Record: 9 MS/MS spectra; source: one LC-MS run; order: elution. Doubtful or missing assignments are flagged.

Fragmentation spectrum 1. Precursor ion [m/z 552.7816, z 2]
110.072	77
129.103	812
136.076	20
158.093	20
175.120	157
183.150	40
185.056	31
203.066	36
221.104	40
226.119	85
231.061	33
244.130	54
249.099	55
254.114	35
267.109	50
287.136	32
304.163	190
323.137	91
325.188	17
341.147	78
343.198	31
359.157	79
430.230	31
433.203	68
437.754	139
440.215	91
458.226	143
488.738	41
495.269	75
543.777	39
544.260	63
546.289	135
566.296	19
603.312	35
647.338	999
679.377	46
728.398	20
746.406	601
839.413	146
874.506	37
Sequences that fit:
1) DDKVTLEER	0.99
Explained peaks:
y5	647.34
y6	746.41
y2	304.16
y1	175.12
b4	458.23
y7^2	437.75
y4	546.29
b4-18	440.22
b3	359.16
b3-18	341.15
y8^2	495.27
y3	433.20
internal DK	244.13
b4-17^2	221.10
p-18^2	543.78
y7	874.51
a2	203.07
b2	231.06
y2-17	287.14
internal DKV	343.20
a4	430.23
y1-17	158.09
y6-18	728.40

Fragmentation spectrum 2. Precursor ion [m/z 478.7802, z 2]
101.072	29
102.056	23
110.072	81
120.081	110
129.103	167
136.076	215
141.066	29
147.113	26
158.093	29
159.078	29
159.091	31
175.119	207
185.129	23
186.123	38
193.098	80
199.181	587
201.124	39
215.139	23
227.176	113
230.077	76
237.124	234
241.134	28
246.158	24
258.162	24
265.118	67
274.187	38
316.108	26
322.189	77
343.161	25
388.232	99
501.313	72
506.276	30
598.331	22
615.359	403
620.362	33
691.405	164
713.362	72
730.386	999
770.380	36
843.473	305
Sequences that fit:
1) LLDNLNVR	0.99
Explained peaks:
y6	730.39
a2	199.18
y5	615.36
y7	843.47
y1	175.12
b2	227.18
y3	388.23
internal DN	230.08
y4	501.31
y6-17	713.36
y2	274.19
y1-17	158.09
internal LDN	343.16
y5-17	598.33

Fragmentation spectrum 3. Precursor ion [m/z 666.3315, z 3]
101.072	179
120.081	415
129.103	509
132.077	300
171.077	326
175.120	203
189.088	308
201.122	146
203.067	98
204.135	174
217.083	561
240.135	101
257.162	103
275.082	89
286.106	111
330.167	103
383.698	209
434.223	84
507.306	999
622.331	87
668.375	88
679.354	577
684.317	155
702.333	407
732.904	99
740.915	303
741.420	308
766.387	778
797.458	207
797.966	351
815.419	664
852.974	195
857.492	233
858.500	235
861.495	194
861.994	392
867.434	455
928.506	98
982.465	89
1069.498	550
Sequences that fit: no reliable match

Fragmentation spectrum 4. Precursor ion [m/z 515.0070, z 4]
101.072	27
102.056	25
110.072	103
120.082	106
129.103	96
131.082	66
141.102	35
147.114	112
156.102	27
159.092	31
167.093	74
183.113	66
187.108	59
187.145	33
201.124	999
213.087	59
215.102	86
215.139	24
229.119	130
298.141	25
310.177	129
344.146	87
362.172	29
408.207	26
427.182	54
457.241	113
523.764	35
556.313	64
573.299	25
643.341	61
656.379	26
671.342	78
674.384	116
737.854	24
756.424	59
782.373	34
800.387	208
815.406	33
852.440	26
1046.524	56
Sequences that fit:
1) VDISAPDVDVH[+57.0215]GPDWHLK	0.20
2) VDISAPDVDVHGPDWH[+57.0215]LK	0.15
Explained peaks for the first candidate:
b3-18	310.18
y1	147.11
immonium H	110.07
y1-18	129.10
b2	215.10
y11-18^2	671.34
a2	187.11
y8	1046.52
internal PDVD	427.18
y8^2	523.76
immonium W	159.09
y7	852.44
y9^2	573.30
b14^2	737.85

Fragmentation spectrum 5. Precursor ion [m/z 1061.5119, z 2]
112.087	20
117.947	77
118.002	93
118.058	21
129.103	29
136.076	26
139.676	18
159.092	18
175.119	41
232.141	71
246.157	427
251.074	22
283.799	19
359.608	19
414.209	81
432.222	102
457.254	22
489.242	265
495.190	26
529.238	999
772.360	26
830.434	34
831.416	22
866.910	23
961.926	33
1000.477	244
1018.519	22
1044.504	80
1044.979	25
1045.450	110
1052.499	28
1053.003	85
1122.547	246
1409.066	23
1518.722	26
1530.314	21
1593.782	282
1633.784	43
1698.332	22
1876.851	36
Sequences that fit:
1) [+57.0215]-RAEDGSVIDYELIDQDAR	0.70
Explained peaks:
b4	529.24
y2	246.16
y14	1593.78
y4	489.24
y9	1122.55
b9	1000.48
p-17^2	1053.00
b3	414.21
b14	1633.78
y1	175.12
b16	1876.85
y7	830.43
p-18^2	1052.50
immonium Y	136.08
b7	772.36
immonium R-17	112.09

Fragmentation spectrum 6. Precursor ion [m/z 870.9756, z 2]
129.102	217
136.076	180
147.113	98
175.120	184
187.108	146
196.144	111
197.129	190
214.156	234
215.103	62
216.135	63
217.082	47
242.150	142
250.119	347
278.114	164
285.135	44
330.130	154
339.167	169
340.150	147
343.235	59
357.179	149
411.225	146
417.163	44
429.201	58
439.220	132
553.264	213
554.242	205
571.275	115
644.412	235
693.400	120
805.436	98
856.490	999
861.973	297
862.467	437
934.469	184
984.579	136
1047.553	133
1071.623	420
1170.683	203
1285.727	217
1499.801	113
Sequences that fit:
1) QIDVDVSKPDLTAALR	0.99
Explained peaks:
y8	856.49
p-17^2	862.47
y10	1071.62
p-18^2	861.97
y6	644.41
a2	214.16
y12	1285.73
b5-18	553.26
b5-17	554.24
y11	1170.68
y1	175.12
b3-18	339.17
internal DVD	330.13
b3	357.18
b3-17	340.15
internal VS	187.11
b2	242.15
y9	984.58
b4-17	439.22
b5	571.28
y14	1499.80
internal SK	216.14
internal DV	215.10
internal DVDV	429.20

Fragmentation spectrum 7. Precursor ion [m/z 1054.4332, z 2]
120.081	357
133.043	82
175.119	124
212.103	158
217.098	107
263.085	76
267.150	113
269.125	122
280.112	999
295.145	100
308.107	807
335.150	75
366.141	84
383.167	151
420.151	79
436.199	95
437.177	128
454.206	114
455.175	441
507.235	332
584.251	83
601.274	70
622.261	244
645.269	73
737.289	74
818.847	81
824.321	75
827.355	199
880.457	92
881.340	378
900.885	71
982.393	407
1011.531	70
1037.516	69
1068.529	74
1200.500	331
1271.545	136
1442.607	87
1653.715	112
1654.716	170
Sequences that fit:
1) C[+57.0215]FFPNGNAFATGSDDATC[+57.0215]R	0.99
Explained peaks:
a2	280.11
b2	308.11
b3	455.18
y9	982.39
y8	881.34
immonium F	120.08
y4	507.24
y11	1200.50
y5	622.26
y16^2	827.36
y16 iso1	1654.72
internal PN	212.10
internal PNGN	383.17
y12	1271.55
y1	175.12
internal PNG	269.13
internal PNGNA	454.21
internal FF-28	267.15
y16	1653.72
internal FF	295.15
y3	436.20
y14	1442.61
a1	133.04
y16-17^2	818.85
y2	335.15
y7	824.32
y6	737.29
y17^2	900.89
internal PNGNAF	601.27

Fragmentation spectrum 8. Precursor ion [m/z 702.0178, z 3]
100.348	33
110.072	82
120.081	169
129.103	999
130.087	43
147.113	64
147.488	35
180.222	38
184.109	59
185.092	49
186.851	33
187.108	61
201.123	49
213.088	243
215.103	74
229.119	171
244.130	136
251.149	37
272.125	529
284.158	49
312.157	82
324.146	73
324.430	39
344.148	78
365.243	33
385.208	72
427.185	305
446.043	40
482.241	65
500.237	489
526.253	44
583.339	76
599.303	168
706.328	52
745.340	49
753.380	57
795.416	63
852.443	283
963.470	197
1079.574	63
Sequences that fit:
1) [+57.0215]-VDIDVPDVDVQGPDWHLK	0.75
Explained peaks:
a1	129.10
b2	272.13
b4	500.24
internal DVPD	427.19
y7	852.44
internal PD	213.09
y8-17	963.47
internal DI	229.12
b5	599.30
a2	244.13
immonium H	110.07
internal DVP	312.16
internal DID	344.15
y4	583.34
internal DV	215.10
internal WH	324.15
b3	385.21
y8-17^2	482.24
y1	147.11
y9	1079.57
y6	795.42
internal DV-28	187.11
y13^2	753.38
internal PD-28	185.09
internal DI-28	201.12
internal PDVDV	526.25
y1-17	130.09
internal HL	251.15

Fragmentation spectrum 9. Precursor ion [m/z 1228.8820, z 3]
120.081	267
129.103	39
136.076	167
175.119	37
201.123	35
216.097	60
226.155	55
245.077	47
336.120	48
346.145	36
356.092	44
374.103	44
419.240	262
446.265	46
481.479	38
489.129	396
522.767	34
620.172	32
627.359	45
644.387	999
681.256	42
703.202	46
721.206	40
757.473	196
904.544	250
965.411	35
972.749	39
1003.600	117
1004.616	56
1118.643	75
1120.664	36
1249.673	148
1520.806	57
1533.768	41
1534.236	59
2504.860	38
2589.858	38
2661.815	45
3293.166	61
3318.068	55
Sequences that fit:
1) C[+39.9949]TEDMTEDELREFFSQYGDVMDVFIPKPFR	0.40
Explained peaks:
y5	644.39
b4	489.13
immonium F	120.08
y3	419.24
y7	904.54
y6	757.47
immonium Y	136.08
y10	1249.67
y8	1003.60
y9	1118.64
internal SQ	216.10
y13	1520.81
internal PK	226.16
internal YGD	336.12
internal ED	245.08
b6-18	703.20
y5-17	627.36
b3	374.10
b3-18	356.09
b6	721.21
y1	175.12
internal DVM	346.15
b5	620.17

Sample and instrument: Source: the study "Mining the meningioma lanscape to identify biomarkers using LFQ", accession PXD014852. The sample comes from Homo sapiens. Snap-frozen tissue washed in PBS, lysed in 8 M urea with sonication, trypsin digested, C18 cleanup; 1 µg peptides on nano-LC Q Exactive, 240 min gradient, label-free DDA. Recorded for this sample: material: brain tumor tissue; clinical group: meningioma. The peptides come from proteins digested with trypsin. Precursors were fragmented using HCD; instrument: Q Exactive.